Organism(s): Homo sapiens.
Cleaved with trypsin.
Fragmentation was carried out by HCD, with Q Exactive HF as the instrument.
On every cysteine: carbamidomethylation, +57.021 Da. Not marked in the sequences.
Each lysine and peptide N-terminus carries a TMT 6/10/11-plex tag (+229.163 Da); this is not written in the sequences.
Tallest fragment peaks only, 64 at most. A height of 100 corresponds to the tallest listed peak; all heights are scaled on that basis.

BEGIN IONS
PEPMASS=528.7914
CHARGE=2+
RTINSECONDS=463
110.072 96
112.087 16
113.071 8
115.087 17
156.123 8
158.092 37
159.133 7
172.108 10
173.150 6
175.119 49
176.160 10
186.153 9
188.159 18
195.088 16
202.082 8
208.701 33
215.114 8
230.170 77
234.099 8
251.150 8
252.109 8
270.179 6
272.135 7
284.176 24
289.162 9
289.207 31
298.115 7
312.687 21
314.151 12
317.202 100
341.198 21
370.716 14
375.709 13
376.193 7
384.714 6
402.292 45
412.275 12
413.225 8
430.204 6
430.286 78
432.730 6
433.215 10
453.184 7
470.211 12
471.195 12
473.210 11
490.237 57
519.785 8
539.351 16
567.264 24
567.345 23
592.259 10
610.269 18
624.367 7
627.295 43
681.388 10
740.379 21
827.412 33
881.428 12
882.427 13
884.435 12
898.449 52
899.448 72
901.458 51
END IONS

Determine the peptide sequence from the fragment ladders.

A neutral mass of 1055.568 Da follows from the precursor at m/z 528.7914 with charge 2+.

y series read C-terminus first; origin at water plus a proton (19.018):
y1 175.119: +156.101 = R
y? 289.162: +114.043 = a mass that would fit N, or G + G
y? 376.193: +87.031 = S
y? 433.215: +57.022 = G
y? 490.237: +57.022 = G
y? 627.295: +137.058 = H
y? 740.379: +113.084 = L/I
From the last y ion to the intact peptide (MH+): 316.20 = S with the terminal +229.16

Reading the b ions from the N-terminus, with a proton (1.007) as the start:
b1 317.202: +316.195 = S with the terminal +229.16
b2 430.286: +113.084 = L/I
b3 567.345: +137.059 = H
b4 624.367: +57.022 = G
b5 681.388: +57.021 = G

Reading, N- to C-terminus: SLHGGS[gap 114.043]R (unresolved stretches are given as masses). Any L could be I.

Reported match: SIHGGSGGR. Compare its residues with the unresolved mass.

114.043 Da is GG, whose residues add up to 114.043.
The whole peptide comes to 1055.567 Da, against 1055.568 measured.

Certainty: confident, 99%
Explained peaks: 175.119 -> y1, 289.162 -> y3, 376.193 -> y4, 433.215 -> y5, 490.237 -> y6, 627.295 -> y7, 314.151 -> y7^2+, 740.379 -> y8, 317.202 -> b1, 430.286 -> b2, 567.345 -> b3, 624.367 -> b4, 312.687 -> b4^2+, 681.388 -> b5, 341.198 -> b5^2+, 384.714 -> b6^2+, 413.225 -> b7^2+, 158.092 -> y1-NH3, 215.114 -> y2-NH3, 272.135 -> y3-NH3, 473.210 -> y6-NH3, 610.269 -> y7-NH3, 412.275 -> b2-H2O, 375.709 -> b6-H2O^2+, 432.730 -> b8-H2O^2+, 289.207 -> a1, 402.292 -> a2, 539.351 -> a3, 519.785 -> prec-H2O^2+, 195.088 -> internal HG, 202.082 -> internal GGS, 251.150 -> internal IH, 252.109 -> internal HGG, 110.072 -> immonium H, 112.087 -> immonium R-NH3, 230.170 -> cleaved tag